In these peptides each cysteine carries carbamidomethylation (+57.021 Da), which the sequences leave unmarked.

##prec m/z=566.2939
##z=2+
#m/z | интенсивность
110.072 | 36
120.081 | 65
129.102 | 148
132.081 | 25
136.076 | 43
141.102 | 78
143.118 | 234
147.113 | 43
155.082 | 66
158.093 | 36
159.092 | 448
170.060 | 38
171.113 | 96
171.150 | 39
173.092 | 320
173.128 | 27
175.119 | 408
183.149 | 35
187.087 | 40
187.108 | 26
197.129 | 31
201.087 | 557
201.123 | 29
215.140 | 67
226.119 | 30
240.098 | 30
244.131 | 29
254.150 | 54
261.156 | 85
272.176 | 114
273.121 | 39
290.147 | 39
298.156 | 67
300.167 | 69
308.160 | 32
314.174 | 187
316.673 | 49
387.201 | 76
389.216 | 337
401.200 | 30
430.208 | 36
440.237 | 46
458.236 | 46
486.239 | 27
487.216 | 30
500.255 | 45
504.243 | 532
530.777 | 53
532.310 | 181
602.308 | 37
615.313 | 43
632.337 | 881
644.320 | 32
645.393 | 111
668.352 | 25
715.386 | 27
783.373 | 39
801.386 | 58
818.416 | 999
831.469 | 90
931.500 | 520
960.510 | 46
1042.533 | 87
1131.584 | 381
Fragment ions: 175.119 -> y1 +R, 290.147 -> y2 +D, 389.216 -> y3 +V, 504.243 -> y4 +D, 632.337 -> y5 +K, 316.673 -> y5(2+), 818.416 -> y6 +W, 931.500 -> y7 +L, 530.777 -> y8(2+) +E, 201.087 -> b2 +AE, 314.174 -> b3 +L, 500.255 -> b4 +W, 158.093 -> y1-17, 273.121 -> y2-17, 487.216 -> y4-17, 615.313 -> y5-17, 308.160 -> y5-17(2+), 801.386 -> y6-17, 401.200 -> y6-17(2+), 1042.533 -> y8-18, 173.092 -> a2, 1131.584 -> precursor, 244.131 -> int(KD), 430.208 -> int(WKD), 159.092 -> W immonium
Best candidate: AELWKDVDR - 99%
Modified residues: none
Elemental formula: C50H78N14O16
Bonds covered: 8 of 8
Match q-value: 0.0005
Observed mass: 1130.573 Da
Termini: one end was not made by the enzyme

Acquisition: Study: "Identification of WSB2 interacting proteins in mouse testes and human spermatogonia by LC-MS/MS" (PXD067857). Species in the dataset: Homo sapiens and Mus musculus. The study identifies proteins interacting with WSB2 in mouse testes and in a human spermatogonia cell line. Lysates were immunoprecipitated with an anti-WSB2 antibody or control IgG and the co-precipitated proteins identified by label-free LC-MS/MS. Digestion protease: trypsin. The mass spectrometer was Orbitrap Fusion Lumos. Processing: isotope clusters collapsed and converted to charge 1; other peaks left as measured.